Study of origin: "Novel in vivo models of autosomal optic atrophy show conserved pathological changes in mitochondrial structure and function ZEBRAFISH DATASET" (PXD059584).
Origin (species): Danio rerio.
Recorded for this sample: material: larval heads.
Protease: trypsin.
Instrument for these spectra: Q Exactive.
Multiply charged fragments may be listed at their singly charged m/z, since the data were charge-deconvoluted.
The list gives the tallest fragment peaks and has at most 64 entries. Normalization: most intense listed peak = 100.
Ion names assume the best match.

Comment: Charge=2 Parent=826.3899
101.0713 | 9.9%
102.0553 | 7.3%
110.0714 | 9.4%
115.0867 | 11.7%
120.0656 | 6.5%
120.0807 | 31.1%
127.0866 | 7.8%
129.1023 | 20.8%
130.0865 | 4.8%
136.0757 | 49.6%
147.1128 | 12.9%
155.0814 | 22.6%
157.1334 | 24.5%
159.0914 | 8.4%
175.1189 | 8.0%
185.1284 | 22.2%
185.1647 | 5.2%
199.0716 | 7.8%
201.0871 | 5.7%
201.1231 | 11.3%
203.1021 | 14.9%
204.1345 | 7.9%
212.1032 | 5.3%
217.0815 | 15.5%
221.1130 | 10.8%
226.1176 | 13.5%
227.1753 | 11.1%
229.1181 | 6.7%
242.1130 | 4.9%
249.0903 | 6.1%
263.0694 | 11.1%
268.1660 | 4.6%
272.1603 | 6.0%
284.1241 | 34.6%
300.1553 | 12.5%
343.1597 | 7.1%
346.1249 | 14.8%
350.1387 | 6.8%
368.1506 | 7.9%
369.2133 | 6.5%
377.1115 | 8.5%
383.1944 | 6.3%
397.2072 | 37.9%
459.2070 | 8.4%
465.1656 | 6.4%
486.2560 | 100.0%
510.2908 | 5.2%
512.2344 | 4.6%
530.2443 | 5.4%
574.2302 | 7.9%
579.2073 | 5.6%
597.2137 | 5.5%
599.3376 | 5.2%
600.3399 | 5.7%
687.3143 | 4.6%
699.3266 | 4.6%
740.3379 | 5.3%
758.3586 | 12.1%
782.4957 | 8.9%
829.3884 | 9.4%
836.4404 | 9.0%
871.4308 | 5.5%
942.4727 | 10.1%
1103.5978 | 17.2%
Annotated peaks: {"y(1) +T": 120.0656, "y(2) +T": 221.1130, "y(3) +M(ox)": 368.1506, "y(5) +ND": 597.2137, "b(2) +AL": 185.1284, "b(3) +S": 272.1603, "b(5) +EE": 530.2443, "b(7) +LD": 758.3586, "b(8) +L": 871.4308, "b(9) +A": 942.4727, "y(1)-H2O": 102.0553, "y(2)-H2O": 203.1021, "y(3)-H2O": 350.1387, "y(4)-H2O": 465.1656, "y(5)-H2O": 579.2073, "b(4)-H2O": 383.1944, "b(5)-H2O": 512.2344, "b(7)-H2O": 740.3379, "a(2)": 157.1334, "int DLA": 300.1553, "int LND": 343.1597, "int SEE": 346.1249, "int NDM(ox)": 377.1115, "int LSEE": 459.2070}
Possible peptides:
1. ALSEELDLALNDM(ox)TT: 99%
Formula: C68H114N16O29S
Calculated monoisotopic mass: 1650.7658 Da
Backbone bonds with an ion: 10 of 14
From protein: Tropomyosin 2 (beta) (tpm2, Q6IQD7)